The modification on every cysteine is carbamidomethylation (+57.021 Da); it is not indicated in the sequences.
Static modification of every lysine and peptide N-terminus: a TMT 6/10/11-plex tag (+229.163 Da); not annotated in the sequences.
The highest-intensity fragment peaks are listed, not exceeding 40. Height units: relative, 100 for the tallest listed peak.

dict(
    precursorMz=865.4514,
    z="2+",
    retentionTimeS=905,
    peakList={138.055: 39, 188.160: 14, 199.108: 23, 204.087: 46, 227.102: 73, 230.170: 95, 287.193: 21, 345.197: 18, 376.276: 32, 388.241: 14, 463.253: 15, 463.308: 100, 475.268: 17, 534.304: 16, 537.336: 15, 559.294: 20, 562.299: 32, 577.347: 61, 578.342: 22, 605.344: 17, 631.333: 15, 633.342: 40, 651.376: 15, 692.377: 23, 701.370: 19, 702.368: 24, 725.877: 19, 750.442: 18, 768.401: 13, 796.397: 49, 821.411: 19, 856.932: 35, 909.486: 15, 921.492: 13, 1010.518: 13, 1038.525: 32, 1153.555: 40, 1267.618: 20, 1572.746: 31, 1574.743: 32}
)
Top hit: GTSSAYLEN(deam)NSK 0.95
Mods: deamidation on N9
Molecular formula: C68[13C]8H122N16[15N]2O27
Intensity explained: 58%
Species: Gallus gallus
Order not fixed by the main ion series: none
Assigned peaks:
cleaved tag: 230.170
b1: 287.193
y1: 376.276
b2: 388.241
y2: 463.308
b3: 475.268
a4: 534.304
b4: 562.299
y3: 577.347
a5: 605.344
b5: 633.342
y4: 692.377
b6: 796.397
y5: 821.411
parent-NH3²⁺: 856.932
b7: 909.486
b8: 1038.525
b9: 1153.555
b10: 1267.618

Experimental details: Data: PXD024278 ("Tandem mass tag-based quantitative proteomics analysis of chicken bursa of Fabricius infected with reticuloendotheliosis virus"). The sample derives from Gallus gallus. Recorded for this sample: strain: specific-pathogen-free chicken; material: bursa of Fabricius; fraction: 5. Proteins were subjected to digestion with trypsin. Instrument: Q Exactive Plus, HCD.